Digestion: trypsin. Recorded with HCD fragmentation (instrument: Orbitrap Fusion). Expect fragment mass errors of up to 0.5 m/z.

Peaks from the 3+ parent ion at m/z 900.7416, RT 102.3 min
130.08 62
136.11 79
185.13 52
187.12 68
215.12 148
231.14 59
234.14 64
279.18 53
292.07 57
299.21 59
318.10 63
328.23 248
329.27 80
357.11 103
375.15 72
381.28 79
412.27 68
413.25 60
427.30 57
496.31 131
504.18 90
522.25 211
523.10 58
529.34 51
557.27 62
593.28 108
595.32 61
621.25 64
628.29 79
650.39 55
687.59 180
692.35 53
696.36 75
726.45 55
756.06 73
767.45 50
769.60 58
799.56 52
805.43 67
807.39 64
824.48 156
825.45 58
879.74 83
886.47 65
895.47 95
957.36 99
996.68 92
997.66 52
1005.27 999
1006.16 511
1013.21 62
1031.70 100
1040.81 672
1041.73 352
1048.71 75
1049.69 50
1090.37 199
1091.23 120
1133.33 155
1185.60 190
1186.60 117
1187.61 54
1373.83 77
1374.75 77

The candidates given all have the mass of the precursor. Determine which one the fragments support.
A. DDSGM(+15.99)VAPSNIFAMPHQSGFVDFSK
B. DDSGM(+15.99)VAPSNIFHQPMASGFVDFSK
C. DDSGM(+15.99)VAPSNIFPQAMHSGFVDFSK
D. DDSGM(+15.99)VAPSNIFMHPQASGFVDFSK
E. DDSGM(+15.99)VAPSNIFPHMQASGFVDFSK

B, which is DDSGM(+15.99)VAPSNIFHQPMASGFVDFSK.

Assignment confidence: confident, 99%
Peaks accounted for:
m/z 130.08: y1-NH3
m/z 231.14: b2
m/z 234.14: y2
m/z 318.10: b3
m/z 357.11: b4-H2O
m/z 375.15: b4
m/z 381.28: y3
m/z 496.31: y4
m/z 504.18: b5-H2O
m/z 522.25: b5
m/z 523.10: b5 M+1
m/z 593.28: y11²⁺ or a6
m/z 595.32: y5
m/z 621.25: b6
m/z 692.35: b7
m/z 824.48: y23³⁺
m/z 886.47: y8
m/z 957.36: y9
m/z 1005.27: y18²⁺
m/z 1031.70: y19-H2O²⁺
m/z 1040.81: y19²⁺
m/z 1090.37: y20²⁺
m/z 1185.60: y11
m/z 1186.60: y11 M+1